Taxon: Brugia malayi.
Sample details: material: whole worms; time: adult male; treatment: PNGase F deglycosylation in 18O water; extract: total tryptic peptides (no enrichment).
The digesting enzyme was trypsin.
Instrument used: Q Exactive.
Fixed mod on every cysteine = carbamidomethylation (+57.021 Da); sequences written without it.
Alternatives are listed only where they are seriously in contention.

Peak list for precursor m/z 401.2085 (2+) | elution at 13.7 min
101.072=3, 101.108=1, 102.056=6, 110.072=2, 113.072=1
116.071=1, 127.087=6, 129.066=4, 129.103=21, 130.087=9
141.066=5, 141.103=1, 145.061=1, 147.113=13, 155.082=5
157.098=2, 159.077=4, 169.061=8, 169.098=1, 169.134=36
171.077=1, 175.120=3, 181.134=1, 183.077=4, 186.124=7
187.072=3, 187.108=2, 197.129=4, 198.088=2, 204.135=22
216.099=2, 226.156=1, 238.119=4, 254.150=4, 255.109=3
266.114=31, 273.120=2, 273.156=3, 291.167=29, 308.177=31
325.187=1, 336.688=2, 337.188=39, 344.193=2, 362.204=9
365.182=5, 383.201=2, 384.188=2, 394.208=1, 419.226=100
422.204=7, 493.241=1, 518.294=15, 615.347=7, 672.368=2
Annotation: [(147.113, "y1"), (204.135, "y2"), (291.167, "y3"), (362.204, "y4"), (419.226, "y5"), (518.294, "y6"), (615.347, "y7"), (308.177, "y7++"), (672.368, "y8"), (336.688, "y8++"), (187.072, "b2"), (129.103, "y1-H2O"), (130.087, "y1-NH3"), (186.124, "y2-H2O"), (187.108, "y2-NH3"), (273.156, "y3-H2O"), (344.193, "y4-H2O"), (169.061, "b2-H2O"), (266.114, "b3-H2O"), (365.182, "b4-H2O"), (422.204, "b5-H2O"), (493.241, "b6-H2O"), (102.056, "a1"), (159.077, "a2"), (101.072, "internal-GA-CO"), (127.087, "internal-GP-CO"), (129.066, "internal-GA"), (145.061, "internal-SG"), (155.082, "internal-GP"), (157.098, "internal-VG"), (169.134, "internal-PV-CO"), (197.129, "internal-PV"), (198.088, "internal-GAS-H2O"), (216.099, "internal-GAS"), (254.150, "internal-GPV"), (273.120, "internal-GASG"), (325.187, "internal-PVGA"), (101.108, "Imm-K")]
Likeliest peptide: EGPVGASGK
Estimated confidence: almost certain, 99%
Calculated monoisotopic mass: 800.4028 Da; Mass error: -0.5 ppm; Intensity explained: 85%; Protein: Bm5663 (Bm5663, A0A0J9YA43); Protein's organism: Brugia malayi; Precursor neutral mass: 800.402 Da; Residues whose order the peaks leave open: none